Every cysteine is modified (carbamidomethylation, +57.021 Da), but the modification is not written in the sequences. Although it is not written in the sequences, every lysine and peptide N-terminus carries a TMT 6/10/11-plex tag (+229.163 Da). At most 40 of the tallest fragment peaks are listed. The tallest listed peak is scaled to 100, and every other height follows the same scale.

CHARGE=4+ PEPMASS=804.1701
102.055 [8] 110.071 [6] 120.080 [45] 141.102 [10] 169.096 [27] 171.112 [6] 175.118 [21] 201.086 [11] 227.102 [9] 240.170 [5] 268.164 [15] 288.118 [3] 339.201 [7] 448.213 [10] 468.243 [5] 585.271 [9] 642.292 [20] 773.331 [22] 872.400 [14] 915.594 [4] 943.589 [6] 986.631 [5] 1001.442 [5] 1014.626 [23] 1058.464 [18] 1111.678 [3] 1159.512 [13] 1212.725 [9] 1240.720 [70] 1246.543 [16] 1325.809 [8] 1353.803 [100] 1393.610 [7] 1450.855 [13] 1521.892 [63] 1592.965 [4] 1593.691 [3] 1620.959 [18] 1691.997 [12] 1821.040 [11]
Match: LRPSFLAPELPAVAEFSTGEVMGHSADR
Assignment confidence: 99%
Precursor mass error: +0.7 ppm
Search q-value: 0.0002
Species: Nematostella vectensis
Peaks accounted for: b10 (1353.803); b9 (1240.720); b12 (1521.892); F immonium (120.080); internal AP (169.096); b7 (1014.626); y7 (773.331); y1 (175.118); y6 (642.292); b13 (1620.959); y10 (1058.464); y12 (1246.543); internal PAV (268.164); y8 (872.400); b11 (1450.855); y11 (1159.512); b14 (1691.997); b15 (1821.040); internal AE (201.086); internal AP-28 (141.102); y4 (448.213); y5 (585.271); a9 (1212.725); internal PE (227.102); E immonium (102.055); a10 (1325.809); y13 (1393.610); internal PAVA (339.201); H immonium (110.071); b6 (943.589); internal AV (171.112); y9 (1001.442); a7 (986.631); internal PAVAE (468.243); a13 (1592.965); a6 (915.594); y15 (1593.691); internal TGE (288.118); b8 (1111.678)

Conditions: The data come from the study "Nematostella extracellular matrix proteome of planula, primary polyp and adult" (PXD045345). Sample species: Nematostella vectensis. Experimental condition: material: decellularized mesoglea (extracellular matrix). Peptides were produced with trypsin as the protease. The experiment used Q Exactive as its mass spectrometer.